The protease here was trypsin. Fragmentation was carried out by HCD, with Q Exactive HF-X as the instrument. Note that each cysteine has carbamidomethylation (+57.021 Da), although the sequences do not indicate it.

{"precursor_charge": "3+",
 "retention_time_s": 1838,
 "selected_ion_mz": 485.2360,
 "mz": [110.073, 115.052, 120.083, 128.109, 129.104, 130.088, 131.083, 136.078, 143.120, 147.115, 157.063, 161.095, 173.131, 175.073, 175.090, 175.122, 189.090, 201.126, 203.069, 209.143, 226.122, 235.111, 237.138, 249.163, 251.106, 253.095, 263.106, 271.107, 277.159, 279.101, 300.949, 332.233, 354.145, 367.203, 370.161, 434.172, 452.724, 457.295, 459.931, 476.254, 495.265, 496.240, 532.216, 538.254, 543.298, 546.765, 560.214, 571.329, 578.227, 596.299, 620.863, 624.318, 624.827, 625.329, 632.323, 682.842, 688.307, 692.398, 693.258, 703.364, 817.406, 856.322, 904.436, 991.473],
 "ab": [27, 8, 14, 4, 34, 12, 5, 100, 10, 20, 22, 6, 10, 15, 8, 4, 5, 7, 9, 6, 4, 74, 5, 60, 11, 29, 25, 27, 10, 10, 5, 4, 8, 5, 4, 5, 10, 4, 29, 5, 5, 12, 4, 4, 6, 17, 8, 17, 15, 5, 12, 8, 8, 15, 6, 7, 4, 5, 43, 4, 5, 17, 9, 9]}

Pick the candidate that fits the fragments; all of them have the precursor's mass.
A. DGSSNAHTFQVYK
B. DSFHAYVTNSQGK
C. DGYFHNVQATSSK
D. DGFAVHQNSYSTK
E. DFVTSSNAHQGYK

E

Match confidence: very strong
Peak assignments: 110.073 immonium H; 120.083 immonium F; 129.104 y1-H2O; 130.088 y1-NH3; 136.078 immonium Y; 147.115 y1; 235.111 a2; 263.106 b2; 367.203 y3; 452.724 y8²⁺; 495.265 y4; 496.240 y9²⁺; 538.254 y10-NH3²⁺; 546.765 y10²⁺; 596.299 y11²⁺; 632.323 y5; 703.364 y6; 817.406 y7; 904.436 y8; 991.473 y9